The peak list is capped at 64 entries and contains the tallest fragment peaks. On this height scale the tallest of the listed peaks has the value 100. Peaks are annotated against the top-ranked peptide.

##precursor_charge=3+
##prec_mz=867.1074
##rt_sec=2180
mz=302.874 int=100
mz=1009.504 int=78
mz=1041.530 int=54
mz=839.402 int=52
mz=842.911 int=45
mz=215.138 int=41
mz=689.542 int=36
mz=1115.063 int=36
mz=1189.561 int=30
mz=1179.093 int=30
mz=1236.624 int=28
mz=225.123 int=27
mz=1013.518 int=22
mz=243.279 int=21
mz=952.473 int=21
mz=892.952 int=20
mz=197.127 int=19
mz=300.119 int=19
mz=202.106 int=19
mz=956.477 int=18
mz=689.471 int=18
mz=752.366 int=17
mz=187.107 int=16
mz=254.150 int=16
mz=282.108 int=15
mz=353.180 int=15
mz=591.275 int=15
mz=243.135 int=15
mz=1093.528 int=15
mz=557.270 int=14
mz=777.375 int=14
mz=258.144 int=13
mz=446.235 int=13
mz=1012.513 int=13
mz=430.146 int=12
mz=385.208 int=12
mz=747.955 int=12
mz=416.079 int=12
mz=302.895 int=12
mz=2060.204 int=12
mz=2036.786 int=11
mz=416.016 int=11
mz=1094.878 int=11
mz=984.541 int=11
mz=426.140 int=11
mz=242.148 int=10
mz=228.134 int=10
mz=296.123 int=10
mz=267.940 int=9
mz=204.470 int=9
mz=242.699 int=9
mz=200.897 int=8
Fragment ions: 197.13 -> internal-VP, 215.14 -> a2, 225.12 -> b2-H2O, 228.13 -> internal-QV, 242.15 -> internal-LQ, 243.14 -> b2, 258.14 -> internal-GLS, 353.18 -> b4-H2O, 557.27 -> b6-H2O, 752.37 -> y6, 839.40 -> y7, 842.91 -> y16(2+), 952.47 -> y8, 956.48 -> y18(2+), 1009.50 -> y9, 1041.53 -> y20(2+), 1115.06 -> y21(2+), 1179.09 -> y23(2+), 1236.62 -> y12
Sequence: ELGAFGLQVPSELGGLGLSNTQYAR plus a sodium ion in place of a proton (+21.982 Da), site not determined
Conf.: about even, 40%
Precursor neutral mass: 2598.300 Da

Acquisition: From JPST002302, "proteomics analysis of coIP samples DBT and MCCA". Taxonomy: Mus musculus. Conditions of this sample: treatment: anti-DBT antibody pull-down. The protein sample was treated with trypsin for digestion. Spectra were recorded on Q Exactive using HCD fragmentation.